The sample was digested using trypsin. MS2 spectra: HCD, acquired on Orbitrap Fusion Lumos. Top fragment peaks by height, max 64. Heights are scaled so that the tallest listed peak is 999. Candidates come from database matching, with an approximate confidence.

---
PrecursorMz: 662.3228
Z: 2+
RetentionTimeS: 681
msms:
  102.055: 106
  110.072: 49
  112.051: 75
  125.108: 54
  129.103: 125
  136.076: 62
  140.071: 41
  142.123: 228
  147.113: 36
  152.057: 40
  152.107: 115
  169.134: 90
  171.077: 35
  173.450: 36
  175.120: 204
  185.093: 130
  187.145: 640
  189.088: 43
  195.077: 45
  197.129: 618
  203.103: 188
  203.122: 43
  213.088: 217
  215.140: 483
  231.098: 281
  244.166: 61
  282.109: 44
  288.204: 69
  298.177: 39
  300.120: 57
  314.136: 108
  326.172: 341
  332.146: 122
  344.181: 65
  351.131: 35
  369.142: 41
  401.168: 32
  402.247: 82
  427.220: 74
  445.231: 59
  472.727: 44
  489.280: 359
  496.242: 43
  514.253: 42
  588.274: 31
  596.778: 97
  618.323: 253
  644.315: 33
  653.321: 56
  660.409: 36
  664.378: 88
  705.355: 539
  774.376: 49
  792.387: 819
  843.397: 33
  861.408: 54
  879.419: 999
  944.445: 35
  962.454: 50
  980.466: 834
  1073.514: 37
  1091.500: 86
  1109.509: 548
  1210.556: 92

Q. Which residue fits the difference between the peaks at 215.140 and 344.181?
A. Subtraction gives 129.041, which matches the residue mass of glutamate (E) (129.043).

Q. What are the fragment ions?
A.
  102.055 immonium E
  171.077 internal-TS-H2O
  175.120 y1
  187.145 a2
  189.088 internal-TS
  197.129 b2-H2O
  203.103 internal-TE-CO
  213.088 internal-TE-H2O
  215.140 b2
  231.098 internal-TE
  288.204 y2
  314.136 internal-TET-H2O
  326.172 b3-H2O
  332.146 internal-TET
  344.181 b3
  402.247 y3
  427.220 b4-H2O
  445.231 b4
  489.280 y4
  514.253 b5-H2O
  596.778 y11-H2O²⁺
  618.323 y5
  653.321 precursor-H2O²⁺
  705.355 y6
  774.376 y7-H2O
  792.387 y7
  861.408 y8-H2O
  879.419 y8
  962.454 y9-H2O
  980.466 y9
  1091.500 y10-H2O
  1109.509 y10
  1210.556 y11

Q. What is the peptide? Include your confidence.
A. LTETSSSESNIR
Posterior probability: 99%

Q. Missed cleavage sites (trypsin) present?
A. Count: 0.

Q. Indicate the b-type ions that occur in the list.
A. b2, b3 and b4.

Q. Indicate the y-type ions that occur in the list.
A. y1, y2, y3, y4, y5, y6, y7, y8, y9, y10 and y11.